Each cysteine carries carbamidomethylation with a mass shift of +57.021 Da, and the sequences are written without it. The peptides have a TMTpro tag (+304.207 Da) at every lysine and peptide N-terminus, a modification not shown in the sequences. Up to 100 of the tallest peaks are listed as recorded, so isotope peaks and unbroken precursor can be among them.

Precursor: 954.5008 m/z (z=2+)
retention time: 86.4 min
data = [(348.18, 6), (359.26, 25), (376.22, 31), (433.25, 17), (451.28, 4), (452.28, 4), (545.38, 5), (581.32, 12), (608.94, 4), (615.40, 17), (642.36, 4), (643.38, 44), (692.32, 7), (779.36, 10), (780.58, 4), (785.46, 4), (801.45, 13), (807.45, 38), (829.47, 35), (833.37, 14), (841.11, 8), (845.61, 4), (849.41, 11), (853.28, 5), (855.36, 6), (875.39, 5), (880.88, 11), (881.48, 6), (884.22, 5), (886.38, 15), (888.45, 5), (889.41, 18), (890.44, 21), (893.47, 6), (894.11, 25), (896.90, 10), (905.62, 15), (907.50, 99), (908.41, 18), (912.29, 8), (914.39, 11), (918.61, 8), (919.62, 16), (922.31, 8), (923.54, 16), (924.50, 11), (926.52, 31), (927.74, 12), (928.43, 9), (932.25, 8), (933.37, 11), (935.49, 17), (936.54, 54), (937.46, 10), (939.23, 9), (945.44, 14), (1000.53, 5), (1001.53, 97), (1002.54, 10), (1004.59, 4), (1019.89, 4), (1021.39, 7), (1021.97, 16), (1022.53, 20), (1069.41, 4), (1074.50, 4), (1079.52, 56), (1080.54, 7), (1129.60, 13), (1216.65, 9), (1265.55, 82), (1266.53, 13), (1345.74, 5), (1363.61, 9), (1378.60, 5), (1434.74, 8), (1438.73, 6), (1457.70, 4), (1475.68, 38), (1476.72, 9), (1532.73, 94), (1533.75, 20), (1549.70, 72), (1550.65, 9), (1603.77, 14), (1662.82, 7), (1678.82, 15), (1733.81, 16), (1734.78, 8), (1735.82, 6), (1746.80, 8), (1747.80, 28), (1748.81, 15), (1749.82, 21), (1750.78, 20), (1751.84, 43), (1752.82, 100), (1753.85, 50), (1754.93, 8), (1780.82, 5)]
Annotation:
m/z 359.26: y(3)+
m/z 545.38: y(5)+
m/z 692.32: y(6)+
m/z 779.36: y(7)+
m/z 907.50: y(8)+
m/z 1022.53: y(9)+
m/z 1079.52: y(10)+
m/z 1265.55: y(11)+
m/z 1378.60: y(12)+
m/z 1475.68: y(13)+
m/z 1532.73: y(14)+
m/z 376.22: b(1)+
m/z 433.25: b(2)+
m/z 643.38: b(4)+
m/z 829.47: b(5)+
m/z 886.38: b(6)+
m/z 1001.53: b(7)+
m/z 1129.60: b(8)+
m/z 1216.65: b(9)+
m/z 1363.61: b(10)+
m/z 1434.74: b(11)+
m/z 1549.70: b(12)+
m/z 1662.82: b(13)+
m/z 1733.81: b(14)+
m/z 889.41: y(8)-H2O+
m/z 890.44: y(8)-NH3+
m/z 1004.59: y(9)-H2O+
m/z 1457.70: y(13)-H2O+
m/z 1345.74: b(10)-H2O+
m/z 348.18: a(1)+
m/z 615.40: a(4)+
m/z 801.45: a(5)+
m/z 945.44: precursor-H2O++
m/z 908.41: y(8)+ isotope
m/z 1002.54: b(7)+ isotope
m/z 1080.54: y(10)+ isotope
m/z 1266.53: y(11)+ isotope
m/z 1476.72: y(13)+ isotope
m/z 1533.75: y(14)+ isotope
m/z 1550.65: b(12)+ isotope
m/z 1734.78: b(14)+ isotope
Call: AGPIWGDQSFADLAR
Confidence: very high
Runners-up: none
Modified residues: only the fixed ones
Molecular formula: C80[13C]7H131N21[15N]2O25
Theoretical neutral mass: 1906.9862 Da
Precursor mass error: +0.4 ppm
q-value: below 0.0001
From protein: Gamma-glutamyl-hercynylcysteine sulfoxide hydrolase (egtC, A0A291QLX8)
Position in protein: 63-77
Order not fixed by the main ion series: none

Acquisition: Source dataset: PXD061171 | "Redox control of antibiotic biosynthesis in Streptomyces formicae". The sample comes from Streptomyces formicae. Recorded for this sample: material: whole-cell biomass; medium: SFM agar; time: 5 days growth. Proteolytic enzyme: trypsin. MS instrument: Orbitrap Eclipse | fragmentation: CID. Low-resolution MS/MS; allow 0.5 m/z on fragment masses.